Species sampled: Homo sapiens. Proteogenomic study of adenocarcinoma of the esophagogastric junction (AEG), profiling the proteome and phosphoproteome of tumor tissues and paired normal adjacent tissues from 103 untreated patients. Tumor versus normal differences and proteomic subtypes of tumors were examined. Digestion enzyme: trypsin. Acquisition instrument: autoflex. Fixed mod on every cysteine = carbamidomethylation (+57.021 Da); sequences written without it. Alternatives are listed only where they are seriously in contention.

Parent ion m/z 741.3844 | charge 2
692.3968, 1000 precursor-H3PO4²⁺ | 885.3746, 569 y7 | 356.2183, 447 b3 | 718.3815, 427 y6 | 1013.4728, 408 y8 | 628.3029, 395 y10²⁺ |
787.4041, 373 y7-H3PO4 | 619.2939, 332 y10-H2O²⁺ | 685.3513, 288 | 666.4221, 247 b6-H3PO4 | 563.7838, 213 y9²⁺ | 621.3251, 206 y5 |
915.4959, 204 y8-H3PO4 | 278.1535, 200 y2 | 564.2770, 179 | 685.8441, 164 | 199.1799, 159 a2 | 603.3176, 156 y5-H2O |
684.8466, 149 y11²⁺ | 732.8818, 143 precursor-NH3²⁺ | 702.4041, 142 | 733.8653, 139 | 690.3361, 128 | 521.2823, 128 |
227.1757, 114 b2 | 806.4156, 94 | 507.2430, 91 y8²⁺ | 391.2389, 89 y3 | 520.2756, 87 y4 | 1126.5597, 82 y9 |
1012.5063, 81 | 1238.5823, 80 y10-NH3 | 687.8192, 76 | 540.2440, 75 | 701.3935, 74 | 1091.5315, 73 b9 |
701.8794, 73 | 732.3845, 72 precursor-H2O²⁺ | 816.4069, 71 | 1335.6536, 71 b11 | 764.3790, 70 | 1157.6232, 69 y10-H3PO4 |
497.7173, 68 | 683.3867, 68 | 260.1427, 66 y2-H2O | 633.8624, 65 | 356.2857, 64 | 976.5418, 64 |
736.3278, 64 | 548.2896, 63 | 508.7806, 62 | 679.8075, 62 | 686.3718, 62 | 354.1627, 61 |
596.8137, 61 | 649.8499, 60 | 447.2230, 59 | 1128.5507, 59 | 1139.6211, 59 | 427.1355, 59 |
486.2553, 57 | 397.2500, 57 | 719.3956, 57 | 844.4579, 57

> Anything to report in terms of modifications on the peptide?
Yes, as follows: phosphorylation on S6.

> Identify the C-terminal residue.
Lysine (K)

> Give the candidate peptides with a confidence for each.
LLELKS(+79.97)PTELMK [very strong, 99%]

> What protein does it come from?
Centrosome-associated protein 350 (CEP350, Q5VT06), residues 2455 to 2466.

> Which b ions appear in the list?
b2, b3, b9 and b11.